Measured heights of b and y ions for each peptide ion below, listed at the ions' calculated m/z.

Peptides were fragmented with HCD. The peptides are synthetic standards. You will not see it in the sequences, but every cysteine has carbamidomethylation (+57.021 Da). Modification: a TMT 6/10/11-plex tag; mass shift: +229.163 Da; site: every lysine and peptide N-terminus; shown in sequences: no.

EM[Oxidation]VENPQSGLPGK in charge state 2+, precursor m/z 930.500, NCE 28
'530.3500','100' y3
'1012.5989','26' y8
'848.4022','23' b5
'1330.6510','20' b10
'359.2128','11' b1
'700.4555','11' y5
'734.3592','11' b4
'376.2757','9' y1
'787.4875','9' y6
'1126.6418','9' y9
'506.2482','6' b2
'605.3166','6' b3
'643.4340','6' y4
'1255.6843','6' y10
'1073.5134','3' b7
'1217.5670','3' b9

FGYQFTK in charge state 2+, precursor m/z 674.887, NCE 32
'972.5352','100' y6
'624.3918','76' y3
'725.3820','75' b4
'377.2386','70' b1
'376.2757','63' y1
'477.3234','60' y2
'597.3234','59' b3
'752.4504','56' y4
'434.2601','46' b2
'872.4504','42' b5
'915.5137','27' y5

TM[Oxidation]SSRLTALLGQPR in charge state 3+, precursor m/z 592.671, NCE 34
'570.3358','100' y5
'457.2518','86' y4
'175.1190','57' y1
'752.9214','57' b12(2+)
'272.1717','43' y2
'404.7129','43' b5(2+)
'603.8394','43' b9(2+)
'606.3646','43' y11(2+)
'683.4199','43' y6
'754.4570','43' y7
'855.5047','43' y8
'547.2973','29' b8(2+)
'562.8486','29' y10(2+)
'649.8806','29' y12(2+)
'688.8921','29' b11(2+)
'968.5887','29' y9
'331.2179','14' b1